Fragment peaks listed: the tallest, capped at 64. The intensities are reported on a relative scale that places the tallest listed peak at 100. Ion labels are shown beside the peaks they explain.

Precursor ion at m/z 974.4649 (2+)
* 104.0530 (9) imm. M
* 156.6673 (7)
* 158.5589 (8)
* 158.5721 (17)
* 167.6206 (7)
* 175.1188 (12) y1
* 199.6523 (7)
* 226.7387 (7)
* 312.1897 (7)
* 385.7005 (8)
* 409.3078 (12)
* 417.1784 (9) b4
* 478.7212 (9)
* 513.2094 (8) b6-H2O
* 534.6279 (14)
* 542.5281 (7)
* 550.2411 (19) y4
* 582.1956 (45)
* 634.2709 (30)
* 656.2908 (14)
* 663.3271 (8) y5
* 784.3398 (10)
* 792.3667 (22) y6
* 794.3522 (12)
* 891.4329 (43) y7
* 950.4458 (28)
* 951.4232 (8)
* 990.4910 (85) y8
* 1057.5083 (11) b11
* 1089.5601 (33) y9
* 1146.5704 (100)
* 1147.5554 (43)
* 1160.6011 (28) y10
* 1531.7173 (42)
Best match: VGMEGGQEAVVVELQC[Carbamidomethyl]SR (99%)
Chemical formula: C79H134N24O29S2 | Protein's organism: Homo sapiens | Precursor neutral mass: 1946.915 Da

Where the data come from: Organism: Homo sapiens. DSP-crosslinked HCT116 lysates; antibody pull-down on protein G magnetic beads, on-column trypsin digestion, C18 StageTips; 50 cm PepMap column, 140 min gradient, Q Exactive Plus, data-dependent top-10 HCD; MaxQuant/Andromeda peak lists. Protease used: trypsin. Note that the instrument was Q Exactive Plus. Multiply charged fragments may be listed at their singly charged m/z, since the data were charge-deconvoluted.